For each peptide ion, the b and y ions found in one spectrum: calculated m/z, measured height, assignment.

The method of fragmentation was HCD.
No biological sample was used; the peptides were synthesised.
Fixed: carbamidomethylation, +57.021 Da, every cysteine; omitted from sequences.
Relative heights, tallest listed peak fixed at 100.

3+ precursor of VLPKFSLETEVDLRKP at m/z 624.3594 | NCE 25
116.071, 12% = y1+; 213.160, 21% = b2+; 244.166, 4% = y2+; 257.179, 3% = y4++; 364.227, 7% = y6++;
479.272, 9% = y8++; 628.378, 11% = y5+; 717.385, 16% = y12++; 727.446, 6% = y6+; 781.433, 8% = y13++;
829.959, 100% = y14++; 878.504, 10% = b15++; 914.535, 4% = b8+; 1144.625, 5% = b10+

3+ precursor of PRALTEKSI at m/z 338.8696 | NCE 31
127.584, 7% = b2++; 132.102, 13% = y1+; 163.103, 15% = b3++; 219.134, 8% = y2+; 254.161, 100% = b2+;
325.198, 49% = b3+; 347.229, 22% = y3+; 438.282, 31% = b4+; 442.253, 5% = b8++; 459.274, 9% = y8++;
476.271, 9% = y4+; 577.319, 7% = y5+; 668.373, 12% = b6+

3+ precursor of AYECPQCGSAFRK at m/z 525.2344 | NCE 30
147.113, 6% = y1+; 235.108, 10% = b2+; 364.150, 2% = b3+; 413.205, 2% = y7++; 450.282, 2% = y3+;
477.235, 2% = y8++; 521.319, 1% = y4+; 525.761, 100% = y9++; 605.776, 19% = y10++; 608.352, 3% = y5+;
665.373, 7% = y6+; 670.298, 14% = y11++; 751.829, 3% = y12++; 825.404, 8% = y7+; 953.462, 3% = y8+;
1050.515, 10% = y9+

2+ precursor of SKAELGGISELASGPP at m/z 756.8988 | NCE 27
116.071, 1% = y1+; 213.123, 35% = y2+; 270.145, 8% = y3+; 357.177, 6% = y4+; 428.214, 5% = y5+;
643.341, 2% = b7+; 756.425, 100% = b8+; 757.373, 91% = y8+; 984.500, 2% = y11+; 1085.584, 4% = b11+;
1156.621, 5% = b12+; 1243.653, 5% = b13+; 1300.674, 14% = b14+